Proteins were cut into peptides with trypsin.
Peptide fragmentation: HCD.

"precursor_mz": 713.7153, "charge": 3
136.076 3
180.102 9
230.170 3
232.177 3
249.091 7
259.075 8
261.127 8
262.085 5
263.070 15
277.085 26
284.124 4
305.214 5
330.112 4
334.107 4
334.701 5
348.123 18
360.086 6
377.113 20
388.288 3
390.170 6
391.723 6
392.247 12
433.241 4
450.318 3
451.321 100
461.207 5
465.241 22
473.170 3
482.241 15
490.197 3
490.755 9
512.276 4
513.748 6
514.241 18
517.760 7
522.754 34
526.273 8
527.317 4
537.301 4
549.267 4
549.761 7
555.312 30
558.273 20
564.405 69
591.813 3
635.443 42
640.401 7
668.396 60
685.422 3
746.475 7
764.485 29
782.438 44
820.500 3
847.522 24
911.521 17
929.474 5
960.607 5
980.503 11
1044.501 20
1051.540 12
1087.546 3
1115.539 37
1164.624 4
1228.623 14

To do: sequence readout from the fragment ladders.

Precursor (3+) at m/z 713.7153: neutral mass 2138.124 Da.

The y ions, taken from the C-terminus, build up from water plus a proton (19.018):
y1 451.321: +432.303 = K(+304.21)
y2 564.405: +113.084 = L/I
y3 635.443: +71.038 = A
y4 764.485: +129.042 = E
y5 911.521: +147.036 = M(+15.99)
Intact peptide (MH+) less the final y ion: 1227.61 = an open gap

The b series goes from the N-terminus, and its starting value is a proton (1.007):
b1 392.247: +391.240 = S with the terminal +304.21
b2 555.312: +163.065 = Y
b3 668.396: +113.084 = L/I
b4 782.438: +114.042 = N
b5 929.474: +147.036 = M(+15.99)
b6 1044.501: +115.027 = D
b7 1115.539: +71.038 = A
b8 1228.623: +113.084 = L/I

Spectrum assigned to [+304.2071]-SYLNM[+15.9949]DAIM[+15.9949]EAIK[+304.2071] (calc. 2138.125 Da). The ladders do not distinguish L from I.

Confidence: 99%
Peak identities: 136.076: imm(Y); 249.091: int M[+15.9949]E-28; 259.075: int M[+15.9949]E-18; 261.127: int IM[+15.9949]; 262.085: int NM[+15.9949]; 263.070: int M[+15.9949]D; 277.085: int M[+15.9949]E; 305.214: intact tag; 330.112: int M[+15.9949]EA-18; 334.107: int M[+15.9949]DA; 348.123: int M[+15.9949]EA; 377.113: int NM[+15.9949]D; 390.170: int IM[+15.9949]E; 392.247: b1; 451.321: y1; 461.207: int AIM[+15.9949]E; 490.197: int LNM[+15.9949]D; 527.317: a2; 537.301: b2-18; 555.312: b2; 564.405: y2; 635.443: y3; 640.401: a3; 668.396: b3; 746.475: y4-18; 764.485: y4; 782.438: b4; 847.522: y5-64; 911.521: y5; 929.474: b5; 960.607: y6-64; 980.503: b6-64; 1044.501: b6; 1051.540: b7-64; 1087.546: a7; 1115.539: b7; 1164.624: b8-64; 1228.623: b8